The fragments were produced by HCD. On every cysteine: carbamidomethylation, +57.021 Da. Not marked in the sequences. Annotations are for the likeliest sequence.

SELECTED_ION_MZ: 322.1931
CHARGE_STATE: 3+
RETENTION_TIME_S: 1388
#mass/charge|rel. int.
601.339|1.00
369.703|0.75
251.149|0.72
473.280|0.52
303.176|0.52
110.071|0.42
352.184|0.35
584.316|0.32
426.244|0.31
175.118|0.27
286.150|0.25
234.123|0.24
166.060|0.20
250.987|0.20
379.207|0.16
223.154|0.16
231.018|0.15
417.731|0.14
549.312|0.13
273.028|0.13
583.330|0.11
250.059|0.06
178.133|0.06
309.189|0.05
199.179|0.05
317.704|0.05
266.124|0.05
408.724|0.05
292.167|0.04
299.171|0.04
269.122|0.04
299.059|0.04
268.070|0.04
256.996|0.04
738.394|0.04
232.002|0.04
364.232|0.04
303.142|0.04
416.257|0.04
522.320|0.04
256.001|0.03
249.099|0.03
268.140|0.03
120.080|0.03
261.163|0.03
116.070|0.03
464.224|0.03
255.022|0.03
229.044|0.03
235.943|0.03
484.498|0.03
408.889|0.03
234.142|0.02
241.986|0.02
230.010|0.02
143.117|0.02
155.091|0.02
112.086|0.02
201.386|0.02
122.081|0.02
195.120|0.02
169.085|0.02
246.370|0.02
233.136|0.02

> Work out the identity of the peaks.
110.071: H immonium | 112.086: R-NH3 immonium | 175.118: y1 | 199.179: a2 | 223.154: internal LH-CO | 251.149: internal LH | 266.124: internal HQ | 286.150: y2-NH3 | 299.171: internal QGI | 303.176: y2 | 364.232: b3 | 369.703: y6^2 | 379.207: internal LHQ | 416.257: y3 | 417.731: y7-NH3^2 | 426.244: y7^2 | 473.280: y4 | 549.312: b5 | 584.316: y5-NH3 | 601.339: y5 | 738.394: y6

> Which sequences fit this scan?
LLHQGIQR (high)

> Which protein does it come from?
Kinesin-like protein KIF1A (KIF1A, Q12756), residues 1168 to 1175 (not unique: other genes encoding it, 1).